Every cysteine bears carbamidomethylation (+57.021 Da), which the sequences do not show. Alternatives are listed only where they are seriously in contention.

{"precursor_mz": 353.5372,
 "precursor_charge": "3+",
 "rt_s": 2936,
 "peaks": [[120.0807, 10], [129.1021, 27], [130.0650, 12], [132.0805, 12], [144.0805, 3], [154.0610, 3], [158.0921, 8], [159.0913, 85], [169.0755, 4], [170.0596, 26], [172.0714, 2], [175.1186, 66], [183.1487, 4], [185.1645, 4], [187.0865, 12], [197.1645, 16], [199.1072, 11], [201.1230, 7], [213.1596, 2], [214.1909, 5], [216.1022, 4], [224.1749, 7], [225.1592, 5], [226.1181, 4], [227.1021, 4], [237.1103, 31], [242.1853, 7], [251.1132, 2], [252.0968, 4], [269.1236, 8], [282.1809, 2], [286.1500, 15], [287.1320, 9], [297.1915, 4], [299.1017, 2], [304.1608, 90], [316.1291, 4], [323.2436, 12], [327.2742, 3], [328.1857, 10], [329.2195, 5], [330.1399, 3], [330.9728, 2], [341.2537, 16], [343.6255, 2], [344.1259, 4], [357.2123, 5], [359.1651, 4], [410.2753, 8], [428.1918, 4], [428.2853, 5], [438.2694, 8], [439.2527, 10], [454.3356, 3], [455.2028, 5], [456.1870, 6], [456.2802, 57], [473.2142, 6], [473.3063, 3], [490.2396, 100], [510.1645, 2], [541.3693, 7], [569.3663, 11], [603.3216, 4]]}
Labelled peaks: 175.1186 y1 +R; 304.1608 y2 +E; 490.2396 y3 +W; 603.3216 y4 +I; 242.1853 b2 +KL; 341.2537 b3 +V; 456.2802 b4 +D; 569.3663 b5 +I; 158.0921 y1-NH3; 286.1500 y2-H2O; 287.1320 y2-NH3; 473.2142 y3-NH3; 237.1103 y3-NH3++; 224.1749 b2-H2O; 225.1592 b2-NH3; 323.2436 b3-H2O; 438.2694 b4-H2O; 439.2527 b4-NH3; 214.1909 a2; 428.2853 a4; 541.3693 a5; 185.1645 LV-CO internal; 213.1596 LV internal; 316.1291 WE internal; 328.1857 LVD internal; 159.0913 imm(W)
Best hit: KLVDIWER
Confidence in the match: 99%
Other candidates: none close
Formula: C49H79N13O13
Mass error: -2.1 ppm
Explained intensity: 71%
From protein: Phthioceranic/hydroxyphthioceranic acid synthase (pks2, P9WQE9)
Protein's organism: Mycobacterium tuberculosis
Neutral mass: 1057.590 Da
Order not fixed by the main ion series: K1-L2

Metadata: Organism: Mycobacterium tuberculosis TBR27. Membrane fractions pelleted, SDS-PAGE short run, in-gel trypsin digestion; nanoLC on C18 column, 150 min gradient, Q Exactive DDA, HCD. Conditions of this sample: material: inner membrane domain fraction; medium: Middlebrook 7H9 with OADC. The peptides come from proteins digested with trypsin. Acquisition was done on Q Exactive.